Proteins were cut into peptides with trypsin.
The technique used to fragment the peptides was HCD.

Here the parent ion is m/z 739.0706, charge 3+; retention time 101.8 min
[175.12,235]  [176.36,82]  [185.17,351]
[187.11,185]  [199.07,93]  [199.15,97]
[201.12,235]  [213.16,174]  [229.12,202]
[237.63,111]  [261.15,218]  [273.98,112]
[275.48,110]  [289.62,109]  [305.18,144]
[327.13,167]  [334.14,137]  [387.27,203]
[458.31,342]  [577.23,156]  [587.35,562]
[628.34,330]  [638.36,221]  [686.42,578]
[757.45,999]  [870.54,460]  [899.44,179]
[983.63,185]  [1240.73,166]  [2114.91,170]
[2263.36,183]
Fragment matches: 175.12 y1+ | 185.17 a2+ | 201.12 int TV | 213.16 b2+ | 229.12 int DL | 334.14 int DAF | 387.27 y3+ | 458.31 y4+ | 587.35 y5+ | 638.36 b6-H2O+ | 686.42 y6+ | 757.45 y7+ | 870.54 y8+ | 899.44 b9+ | 983.63 y9+
Shortlist: {"VINETVGDAFADLLAVEAVLR": "99%"}
Modifications: none | Molecular formula: C99H163N25O32 | Theoretical neutral mass: 2214.1896 Da | Explained intensity: 68% | Observed mass: 2214.190 Da | Residues whose order the peaks leave open: V1-I2, N3-A9, F10-D12, V19-L20